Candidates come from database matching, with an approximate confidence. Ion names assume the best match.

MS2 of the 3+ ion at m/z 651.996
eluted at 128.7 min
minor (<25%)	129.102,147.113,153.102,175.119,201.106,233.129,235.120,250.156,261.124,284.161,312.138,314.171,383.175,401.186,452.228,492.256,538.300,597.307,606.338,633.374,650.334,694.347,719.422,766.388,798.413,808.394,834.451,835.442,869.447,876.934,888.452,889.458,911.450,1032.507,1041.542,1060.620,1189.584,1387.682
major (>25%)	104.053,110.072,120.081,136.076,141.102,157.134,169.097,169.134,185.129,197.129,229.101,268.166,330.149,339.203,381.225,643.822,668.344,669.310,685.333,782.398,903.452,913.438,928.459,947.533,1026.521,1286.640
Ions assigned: 104.05 (imm. M); 110.07 (imm. H); 129.10 (y1-H2O); 136.08 (imm. Y); 141.10 (a2); 147.11 (y1); 169.10 (b2); 169.13 (PV-CO internal); 197.13 (PV internal); 201.11 (PM-CO internal); 229.10 (PM internal); 233.13 (PY-CO internal); 235.12 (PH internal); 250.16 (b3-H2O); 261.12 (PY internal); 268.17 (b3); 312.14 (PMT-H2O internal); 330.15 (PMT internal); 339.20 (b4); 381.23 (y3); 401.19 (APMT internal); 492.26 (y4-NH3); 597.31 (PVAPMT internal); 643.82 (y10^2+); 650.33 (b7-H2O); 668.34 (b7); 669.31 (y5); 694.35 (y11^2+); 782.40 (y6); 808.39 (y13^2+); 913.44 (y7); 928.46 (b9); 1026.52 (y8); 1041.54 (b10); 1189.58 (y9); 1286.64 (y10); 1387.68 (y11)
Likeliest peptide: APVAPMTPYLMLC(+57.02)QPHK
Confidence in the match: confident
PTMs: carbamidomethylation on C13
Monoisotopic mass: 1952.9675 Da
Share of listed intensity explained: 70%
Bond coverage: 12 of 16
Source protein: Insulin growth factor-like family member 1 (IGFL1, Q6UW32)
Measured neutral mass: 1952.966 Da

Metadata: Sample species: Homo sapiens. Sample details: material: stimulated saliva; extract: LysC and trypsin digest; method: nano-LC C18 reversed phase, Q Exactive HF, top12 DDA HCD. The peptide ions were fragmented by HCD.